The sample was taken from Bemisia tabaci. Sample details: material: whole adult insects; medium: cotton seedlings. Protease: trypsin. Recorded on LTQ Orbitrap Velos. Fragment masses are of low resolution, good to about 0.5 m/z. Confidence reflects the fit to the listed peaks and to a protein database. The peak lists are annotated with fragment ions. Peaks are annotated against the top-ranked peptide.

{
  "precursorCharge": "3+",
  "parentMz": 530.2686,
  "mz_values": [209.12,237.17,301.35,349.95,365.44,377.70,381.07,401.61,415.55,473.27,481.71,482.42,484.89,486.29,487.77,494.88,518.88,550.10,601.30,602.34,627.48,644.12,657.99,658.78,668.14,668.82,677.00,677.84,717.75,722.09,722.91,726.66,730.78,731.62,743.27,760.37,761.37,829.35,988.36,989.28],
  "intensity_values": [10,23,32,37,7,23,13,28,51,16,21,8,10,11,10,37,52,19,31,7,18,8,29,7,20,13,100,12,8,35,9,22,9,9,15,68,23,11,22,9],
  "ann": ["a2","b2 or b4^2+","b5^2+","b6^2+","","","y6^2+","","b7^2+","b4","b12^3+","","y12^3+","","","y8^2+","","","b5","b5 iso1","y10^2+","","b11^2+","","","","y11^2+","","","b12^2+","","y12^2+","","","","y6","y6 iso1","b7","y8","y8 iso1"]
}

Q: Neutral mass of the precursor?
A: With 1.00728 as the proton mass, (m/z − 1.00728) × 3 = 1587.784 Da.

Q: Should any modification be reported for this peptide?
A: No reportable modification.

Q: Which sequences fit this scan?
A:
  HVVHQPMPHNHQK, very high, 99%